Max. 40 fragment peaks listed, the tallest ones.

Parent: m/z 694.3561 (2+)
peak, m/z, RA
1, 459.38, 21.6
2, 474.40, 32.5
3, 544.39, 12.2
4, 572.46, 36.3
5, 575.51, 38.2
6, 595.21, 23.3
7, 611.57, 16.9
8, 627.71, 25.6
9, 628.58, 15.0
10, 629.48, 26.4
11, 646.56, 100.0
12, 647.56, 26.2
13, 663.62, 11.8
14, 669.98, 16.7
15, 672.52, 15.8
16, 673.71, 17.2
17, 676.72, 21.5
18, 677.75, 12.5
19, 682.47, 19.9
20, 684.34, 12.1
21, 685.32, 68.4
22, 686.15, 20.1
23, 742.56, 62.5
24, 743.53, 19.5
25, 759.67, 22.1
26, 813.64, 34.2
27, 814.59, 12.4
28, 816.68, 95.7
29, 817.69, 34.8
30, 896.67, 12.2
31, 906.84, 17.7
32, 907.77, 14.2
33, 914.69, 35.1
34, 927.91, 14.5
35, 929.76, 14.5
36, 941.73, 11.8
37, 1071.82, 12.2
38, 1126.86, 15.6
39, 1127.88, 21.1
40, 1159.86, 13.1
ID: DIDDLGIATGLER
Chance of being right: 99%
Mods: none
Precursor mass error: -1.0 ppm
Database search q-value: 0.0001
Protein match: Cytochrome c oxidase subunit Vb (SELMODRAFT_418496, D8S5W6)
Neutral mass: 1386.698 Da
Order not fixed by the main ion series: D1-I2, G10-R13
Assignments:
474.40 y4
575.51 y5
646.56 y6
759.67 y7
816.68 y8
929.76 y9
1159.86 y11
459.38 b4
572.46 b5
629.48 b6
742.56 b7
813.64 b8
914.69 b9
896.67 b9-H2O
544.39 a5
685.32 precursor-H2O^2
647.56 y6 isotope
743.53 b7 isotope
814.59 b8 isotope
817.69 y8 isotope

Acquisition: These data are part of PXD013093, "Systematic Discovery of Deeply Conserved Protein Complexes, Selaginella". Sampled organism(s): Selaginella moellendorffii. The sample: run type: fraction series; material: green tissue; extract: native protein extract, size exclusion chromatography; fraction: SEC fraction 26. For digestion, trypsin was used. The data come from Orbitrap Fusion Lumos. Fragment m/z values are accurate only to about 0.5.